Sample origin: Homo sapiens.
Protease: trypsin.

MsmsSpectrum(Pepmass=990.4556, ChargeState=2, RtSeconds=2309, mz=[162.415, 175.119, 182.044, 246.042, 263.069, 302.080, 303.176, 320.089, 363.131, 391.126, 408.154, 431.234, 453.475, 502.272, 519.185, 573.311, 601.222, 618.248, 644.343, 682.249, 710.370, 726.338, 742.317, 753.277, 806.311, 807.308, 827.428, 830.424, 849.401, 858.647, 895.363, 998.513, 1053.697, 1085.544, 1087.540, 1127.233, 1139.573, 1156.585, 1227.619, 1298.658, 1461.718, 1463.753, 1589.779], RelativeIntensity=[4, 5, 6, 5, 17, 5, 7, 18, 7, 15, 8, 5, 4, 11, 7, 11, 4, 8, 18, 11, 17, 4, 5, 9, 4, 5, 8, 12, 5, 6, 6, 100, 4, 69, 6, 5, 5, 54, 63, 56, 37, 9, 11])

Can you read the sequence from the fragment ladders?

A neutral mass of 1978.897 Da follows from the precursor at m/z 990.4556 with charge 2+.

Start at 19.018 (water plus a proton) and follow the y series from the C-terminus:
y1 175.119: +156.101 = R
y2 303.176: +128.057 = Q
y3 431.234: +128.058 = Q
y4 502.272: +71.038 = A
y5 573.311: +71.039 = A
y6 644.343: +71.032 = A
y7 830.424: +186.081 = W
y9 998.513: +168.089 = tentatively A + P, order unknown
y10 1085.544: +87.031 = S
y11 1156.585: +71.041 = A
y12 1227.619: +71.034 = A
y13 1298.658: +71.039 = A
y14 1461.718: +163.060 = Y
y15 1589.779: +128.061 = Q
From the last y ion up to MH+: 390.12 = a stretch of undetermined residues

b ions, from the N-terminus, starting at a proton (1.007):
b2 263.069: +262.062 = tentatively D + M(+15.99), or M + M, order unknown
b3 320.089: +57.020 = G
b4 391.126: +71.037 = A
b5 519.185: +128.059 = Q
b6 682.249: +163.064 = Y
b 895.363: +213.114 = tentatively G + R, or N + V, order unknown

From these steps alone: [gap 262.062]GAQYAAAS[gap 168.089]WAAAQQR.

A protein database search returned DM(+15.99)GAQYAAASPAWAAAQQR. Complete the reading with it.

The gap of 262.062 is DM(+15.99), calculated 262.062.
The gap of 168.089 is PA, calculated 168.090.
Total: 1978.896 Da calculated, 1978.897 Da from the precursor.

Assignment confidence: high, 99%
Fragment annotation: 175.119 (y1), 303.176 (y2), 431.234 (y3), 502.272 (y4), 573.311 (y5), 644.343 (y6), 830.424 (y7), 998.513 (y9), 1085.544 (y10), 1156.585 (y11), 1227.619 (y12), 1298.658 (y13), 1461.718 (y14), 1589.779 (y15), 263.069 (b2), 320.089 (b3), 391.126 (b4), 519.185 (b5), 682.249 (b6), 895.363 (b9), 302.080 (b3-18), 618.248 (b6-64), 806.311 (b8-18), 363.131 (a4)